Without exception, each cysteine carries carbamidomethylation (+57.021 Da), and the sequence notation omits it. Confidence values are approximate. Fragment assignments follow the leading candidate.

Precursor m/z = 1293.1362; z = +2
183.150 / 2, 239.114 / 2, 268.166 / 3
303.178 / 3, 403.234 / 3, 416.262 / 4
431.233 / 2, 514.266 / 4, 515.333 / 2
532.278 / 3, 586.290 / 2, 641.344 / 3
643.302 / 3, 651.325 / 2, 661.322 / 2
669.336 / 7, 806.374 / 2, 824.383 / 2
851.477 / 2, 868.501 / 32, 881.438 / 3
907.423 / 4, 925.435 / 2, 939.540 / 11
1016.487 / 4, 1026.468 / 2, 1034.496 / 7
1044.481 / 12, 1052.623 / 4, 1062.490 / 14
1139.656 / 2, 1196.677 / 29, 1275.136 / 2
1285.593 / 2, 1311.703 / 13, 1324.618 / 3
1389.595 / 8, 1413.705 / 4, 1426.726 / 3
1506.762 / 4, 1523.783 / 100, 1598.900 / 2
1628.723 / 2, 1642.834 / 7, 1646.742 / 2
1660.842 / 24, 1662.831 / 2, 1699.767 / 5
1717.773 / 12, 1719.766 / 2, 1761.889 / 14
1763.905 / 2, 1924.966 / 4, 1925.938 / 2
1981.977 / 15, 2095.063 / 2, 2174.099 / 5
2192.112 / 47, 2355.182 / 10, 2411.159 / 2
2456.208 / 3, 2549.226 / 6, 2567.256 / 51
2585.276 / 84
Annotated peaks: 303.178 [y_2 +QR], 416.262 [y_3 +I], 515.333 [y_4 +V], 868.501 [y_7 +PQQ], 939.540 [y_8 +A], 1052.623 [y_9 +L], 1139.656 [y_10 +S], 1196.677 [y_11 +G], 1311.703 [y_12 +D], 1426.726 [y_13 +D], 1523.783 [y_14 +P], 1660.842 [y_15 +H], 1761.889 [y_16 +T], 1924.966 [y_17 +Y], 1981.977 [y_18 +G], 2095.063 [y_19 +L], 2192.112 [y_20 +P], 2355.182 [y_21 +Y], 2456.208 [y_22 +T], 661.322 [b_6], 824.383 [b_7 +Y], 925.435 [b_8 +T], 1062.490 [b_9 +H], 1389.595 [b_12 +PDD], 1646.742 [b_15 +GSL], 1717.773 [b_16 +A], 2411.159 [b_22], 851.477 [y_7-NH3], 1506.762 [y_14-NH3], 1642.834 [y_15-H2O], 2174.099 [y_20-H2O], 586.290 [b_5-H2O], 806.374 [b_7-H2O], 907.423 [b_8-H2O], 1044.481 [b_9-H2O], 1628.723 [b_15-H2O], 1699.767 [b_16-H2O], 1034.496 [a_9], 2585.276 [prec], 239.114 [TH internal], 268.166 [PLG internal], 532.278 [PLGYT internal], 669.336 [PLGYTH internal]
Candidates: {"ETYPLGYTHPDDGSLAPQQVIQR": "confident"}
Formula: C114H173N31O38 | Bond coverage: 20 of 22 | Source protein: Acetolactate synthase (ilvB2, A0ABY3YXL5) | Residues: 383-405 | Species: Streptomyces rimosus | Measured neutral mass: 2584.258 Da | Order not fixed by the main ion series: P17-Q19

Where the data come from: organism=Streptomyces rimosus subsp. rimosus. Peptides were produced with trypsin as the protease. What were the spectra measured on? Q Exactive HF. Where isotope peaks gave a fragment's charge, it was converted to its singly charged m/z.